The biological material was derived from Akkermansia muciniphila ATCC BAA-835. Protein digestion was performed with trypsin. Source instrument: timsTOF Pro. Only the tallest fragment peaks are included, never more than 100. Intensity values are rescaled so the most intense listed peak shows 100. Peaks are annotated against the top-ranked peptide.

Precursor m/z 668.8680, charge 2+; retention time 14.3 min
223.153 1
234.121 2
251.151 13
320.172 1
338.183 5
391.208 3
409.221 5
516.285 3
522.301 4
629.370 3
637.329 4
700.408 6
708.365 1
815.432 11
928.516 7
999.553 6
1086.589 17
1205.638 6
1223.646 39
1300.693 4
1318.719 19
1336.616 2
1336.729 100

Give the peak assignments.
y_5 516.29
y_6 +L 629.37
y_7 +A 700.41
y_8 +D 815.43
y_9 +I 928.52
y_10 +A 999.55
y_11 +S 1086.59
y_12 +H 1223.65
b_2 +IH 251.15
b_3 +S 338.18
b_4 +A 409.22
b_5 +I 522.30
b_6 +D 637.33
b_7 +A 708.37
y_12-H2O 1205.64
b_3-H2O 320.17
b_4-H2O 391.21
a_2 223.15
precursor 1336.73

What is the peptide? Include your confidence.
IHSAIDALNAGVR (secure)

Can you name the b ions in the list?
b2, b3, b4, b5, b6 and b7.

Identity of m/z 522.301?
The peak at m/z 522.301 is assigned to b_5, which represents the first 5 residues (IHSAI), charge 1+.

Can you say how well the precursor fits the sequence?
The calculated value is m/z 668.8702, and the resulting error is -3.3 ppm.